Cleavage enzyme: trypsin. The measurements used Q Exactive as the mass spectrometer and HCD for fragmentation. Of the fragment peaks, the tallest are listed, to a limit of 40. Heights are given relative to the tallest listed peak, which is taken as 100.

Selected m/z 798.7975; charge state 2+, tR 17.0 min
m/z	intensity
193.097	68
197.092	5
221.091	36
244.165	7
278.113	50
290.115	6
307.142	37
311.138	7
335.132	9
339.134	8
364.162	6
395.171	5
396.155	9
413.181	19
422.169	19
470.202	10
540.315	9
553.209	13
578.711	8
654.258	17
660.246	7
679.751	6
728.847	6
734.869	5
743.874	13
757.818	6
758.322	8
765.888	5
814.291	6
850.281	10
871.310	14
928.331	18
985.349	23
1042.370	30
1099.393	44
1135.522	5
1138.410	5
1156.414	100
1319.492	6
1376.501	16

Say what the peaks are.
307.142 (y2+ +C(+57.02)K), 422.169 (y3+ +D), 553.209 (y4+ +M), 654.258 (y5+ +T), 814.291 (y6+ +C(+57.02)), 871.310 (y7+ +G), 928.331 (y8+ +G), 985.349 (y9+ +G), 1042.370 (y10+ +G), 1099.393 (y11+ +G), 1156.414 (y12+ +G), 578.711 (y12++), 660.246 (y13++ +Y), 1376.501 (y14+ +G), 221.091 (b2+ +GY), 278.113 (b3+ +G), 290.115 (y2-NH3+), 1138.410 (y12-H2O+), 679.751 (y14-H2O++), 193.097 (a2+), 335.132 (internal GYGG)

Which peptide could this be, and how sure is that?
GYGYGGGGGGC(+57.02)TMDC(+57.02)K
Match probability: 99%
Competing matches: none close

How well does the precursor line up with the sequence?
Theoretical m/z = 798.7974, thus error = +0.1 ppm.

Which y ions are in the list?
y2, y3, y4, y5, y6, y7, y8, y9, y10, y11, y12, y13 and y14.

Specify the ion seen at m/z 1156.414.
The peak at m/z 1156.414 is y12+: the last 12 residues (GGGGGGCTMDCK), charge 1+.

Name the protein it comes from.
Uncharacterized protein LOC104226034 (LOC104226034, A0A1U7WG33, Nicotiana sylvestris), residues 128 to 143.